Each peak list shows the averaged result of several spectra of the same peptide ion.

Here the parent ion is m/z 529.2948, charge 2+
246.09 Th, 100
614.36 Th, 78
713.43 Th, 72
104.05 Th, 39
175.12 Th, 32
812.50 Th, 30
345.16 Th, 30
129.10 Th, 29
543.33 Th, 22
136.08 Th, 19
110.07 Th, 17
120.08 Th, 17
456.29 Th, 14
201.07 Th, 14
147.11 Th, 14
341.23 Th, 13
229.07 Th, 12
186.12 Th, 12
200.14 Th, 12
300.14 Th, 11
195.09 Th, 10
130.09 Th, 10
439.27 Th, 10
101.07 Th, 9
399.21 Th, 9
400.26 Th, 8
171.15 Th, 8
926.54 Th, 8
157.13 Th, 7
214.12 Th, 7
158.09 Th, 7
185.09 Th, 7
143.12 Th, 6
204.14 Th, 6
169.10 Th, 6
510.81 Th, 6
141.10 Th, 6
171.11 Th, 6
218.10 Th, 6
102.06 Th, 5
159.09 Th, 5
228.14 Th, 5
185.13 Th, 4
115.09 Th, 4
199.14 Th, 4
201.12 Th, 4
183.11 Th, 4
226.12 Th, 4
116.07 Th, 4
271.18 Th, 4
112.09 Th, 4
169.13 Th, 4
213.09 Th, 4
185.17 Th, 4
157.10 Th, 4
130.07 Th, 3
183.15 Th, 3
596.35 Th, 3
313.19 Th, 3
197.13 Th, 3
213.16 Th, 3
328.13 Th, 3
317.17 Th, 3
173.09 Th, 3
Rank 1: MNVVASPALR - 99%
PTMs: none; Bond coverage: 7 of 9; Order not shown by the fragments: P7-L9
Matched peaks: 104.05 M immonium | 112.09 R-NH3 immonium | 141.10 PA-CO internal | 143.12 VA-CO internal | 157.10 SP-CO internal | 157.13 AL-CO internal | 158.09 y1-NH3 | 169.10 PA internal | 171.11 VA internal | 171.15 VV-CO internal | 175.12 y1 | 185.09 SP internal | 185.13 AL internal | 186.12 NV-CO internal | 199.14 VV internal | 214.12 NV internal | 218.10 a2 | 229.07 b2-NH3 | 246.09 b2 | 271.18 y2-NH3 | 313.19 NVV internal | 317.17 a3 | 328.13 b3-NH3 | 341.23 y3-H2O | 345.16 b3 | 439.27 y4-NH3 | 456.29 y4 | 543.33 y5 | 596.35 y6-H2O | 614.36 y6 | 713.43 y7 | 812.50 y8 | 926.54 y9

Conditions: Biological source: Escherichia coli. Spectra were acquired by HCD fragmentation.